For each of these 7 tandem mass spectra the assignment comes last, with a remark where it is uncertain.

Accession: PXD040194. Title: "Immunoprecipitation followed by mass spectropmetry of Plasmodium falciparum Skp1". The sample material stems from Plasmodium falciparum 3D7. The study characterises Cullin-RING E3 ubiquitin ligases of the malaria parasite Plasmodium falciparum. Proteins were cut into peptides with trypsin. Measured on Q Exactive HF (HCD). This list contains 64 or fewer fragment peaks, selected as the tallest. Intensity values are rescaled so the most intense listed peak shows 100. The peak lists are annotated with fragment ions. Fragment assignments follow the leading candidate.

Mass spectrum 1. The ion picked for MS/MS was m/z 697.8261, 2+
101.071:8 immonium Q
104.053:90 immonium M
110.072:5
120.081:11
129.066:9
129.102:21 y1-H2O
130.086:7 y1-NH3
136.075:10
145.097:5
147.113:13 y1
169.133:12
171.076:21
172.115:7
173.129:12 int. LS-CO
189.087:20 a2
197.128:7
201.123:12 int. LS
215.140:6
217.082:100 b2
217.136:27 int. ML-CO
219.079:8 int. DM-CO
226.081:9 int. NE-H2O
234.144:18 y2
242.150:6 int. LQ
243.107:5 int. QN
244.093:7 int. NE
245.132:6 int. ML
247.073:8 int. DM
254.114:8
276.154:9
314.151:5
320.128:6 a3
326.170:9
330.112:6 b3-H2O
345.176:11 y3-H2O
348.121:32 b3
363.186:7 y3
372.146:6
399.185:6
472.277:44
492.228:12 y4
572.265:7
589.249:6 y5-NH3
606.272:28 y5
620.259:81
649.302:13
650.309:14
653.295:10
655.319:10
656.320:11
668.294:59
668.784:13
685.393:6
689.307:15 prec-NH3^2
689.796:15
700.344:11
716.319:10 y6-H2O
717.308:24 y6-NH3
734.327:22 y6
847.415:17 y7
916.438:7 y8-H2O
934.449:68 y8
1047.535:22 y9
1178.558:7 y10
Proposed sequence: TDMLSLQNEESK
Certainty: 50%
Could also be: TDMLSIQNEESK (50%)
Observed mass: 1393.638 Da

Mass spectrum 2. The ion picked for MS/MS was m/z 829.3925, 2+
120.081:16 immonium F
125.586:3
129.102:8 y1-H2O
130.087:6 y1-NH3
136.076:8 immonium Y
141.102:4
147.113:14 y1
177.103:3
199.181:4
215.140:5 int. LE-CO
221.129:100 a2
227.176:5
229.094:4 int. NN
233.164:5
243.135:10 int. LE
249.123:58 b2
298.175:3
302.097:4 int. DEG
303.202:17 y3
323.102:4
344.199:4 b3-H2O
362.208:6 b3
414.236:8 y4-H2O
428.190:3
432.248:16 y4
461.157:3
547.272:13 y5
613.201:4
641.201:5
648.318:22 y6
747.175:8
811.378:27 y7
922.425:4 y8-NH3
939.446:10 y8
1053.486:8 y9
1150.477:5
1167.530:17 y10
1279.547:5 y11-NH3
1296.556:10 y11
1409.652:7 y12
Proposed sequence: TFLENNQYTDEGVK
Certainty: 99%
Explained intensity: 87%
Species: Plasmodium falciparum
Observed mass: 1656.770 Da

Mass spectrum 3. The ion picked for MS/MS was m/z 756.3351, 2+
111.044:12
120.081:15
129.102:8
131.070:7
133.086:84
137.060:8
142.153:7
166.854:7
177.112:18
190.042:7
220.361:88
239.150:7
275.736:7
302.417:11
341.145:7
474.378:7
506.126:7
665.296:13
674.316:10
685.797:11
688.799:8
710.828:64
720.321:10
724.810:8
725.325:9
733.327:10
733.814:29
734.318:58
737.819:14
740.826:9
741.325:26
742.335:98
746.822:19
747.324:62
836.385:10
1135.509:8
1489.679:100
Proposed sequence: no reliable match
Observed mass: 1510.656 Da

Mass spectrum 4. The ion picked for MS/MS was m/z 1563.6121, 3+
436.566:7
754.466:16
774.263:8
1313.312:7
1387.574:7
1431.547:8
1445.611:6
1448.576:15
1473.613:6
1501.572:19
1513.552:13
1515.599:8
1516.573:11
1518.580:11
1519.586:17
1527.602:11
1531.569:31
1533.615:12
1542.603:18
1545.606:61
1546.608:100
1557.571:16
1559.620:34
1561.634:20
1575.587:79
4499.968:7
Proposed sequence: no peptide assigned
Observed mass: 4687.814 Da

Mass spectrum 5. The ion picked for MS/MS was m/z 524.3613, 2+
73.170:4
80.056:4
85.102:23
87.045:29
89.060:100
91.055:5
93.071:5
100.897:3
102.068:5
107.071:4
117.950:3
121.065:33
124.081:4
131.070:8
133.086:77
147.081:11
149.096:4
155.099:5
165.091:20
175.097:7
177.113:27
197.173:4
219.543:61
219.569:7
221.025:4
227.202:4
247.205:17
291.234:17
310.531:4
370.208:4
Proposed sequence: unknown
Observed mass: 1046.708 Da

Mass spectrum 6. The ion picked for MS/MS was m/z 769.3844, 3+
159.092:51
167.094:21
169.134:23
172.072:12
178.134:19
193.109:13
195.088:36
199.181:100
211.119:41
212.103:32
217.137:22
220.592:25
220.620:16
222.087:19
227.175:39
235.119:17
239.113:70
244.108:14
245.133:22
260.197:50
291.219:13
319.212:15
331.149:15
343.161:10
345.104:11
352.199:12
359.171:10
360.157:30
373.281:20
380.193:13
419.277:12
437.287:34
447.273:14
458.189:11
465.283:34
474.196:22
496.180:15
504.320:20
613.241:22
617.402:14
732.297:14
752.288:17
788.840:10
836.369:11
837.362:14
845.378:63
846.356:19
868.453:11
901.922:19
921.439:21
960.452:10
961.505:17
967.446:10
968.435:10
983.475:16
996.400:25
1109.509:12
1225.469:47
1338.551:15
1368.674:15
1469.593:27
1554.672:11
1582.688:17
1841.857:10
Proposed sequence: no reliable match
Observed mass: 2305.131 Da

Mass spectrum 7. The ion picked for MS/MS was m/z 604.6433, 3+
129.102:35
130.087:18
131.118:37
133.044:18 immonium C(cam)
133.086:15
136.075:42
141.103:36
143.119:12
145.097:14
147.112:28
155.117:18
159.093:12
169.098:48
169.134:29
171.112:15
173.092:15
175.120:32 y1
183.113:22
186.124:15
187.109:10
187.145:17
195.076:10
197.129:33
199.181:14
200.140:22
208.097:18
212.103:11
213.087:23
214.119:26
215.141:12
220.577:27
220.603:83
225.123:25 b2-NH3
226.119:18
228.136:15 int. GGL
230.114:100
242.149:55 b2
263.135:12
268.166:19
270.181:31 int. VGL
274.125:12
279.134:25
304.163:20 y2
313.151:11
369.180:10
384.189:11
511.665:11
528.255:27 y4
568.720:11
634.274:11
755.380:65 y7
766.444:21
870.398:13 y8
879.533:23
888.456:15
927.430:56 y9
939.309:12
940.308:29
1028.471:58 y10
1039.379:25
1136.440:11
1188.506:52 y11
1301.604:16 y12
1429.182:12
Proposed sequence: IQVGLLC[+57.0215]TGDGGLSHER
Certainty: 99%
Explained intensity: 30%
Species: Plasmodium falciparum
Observed mass: 1810.908 Da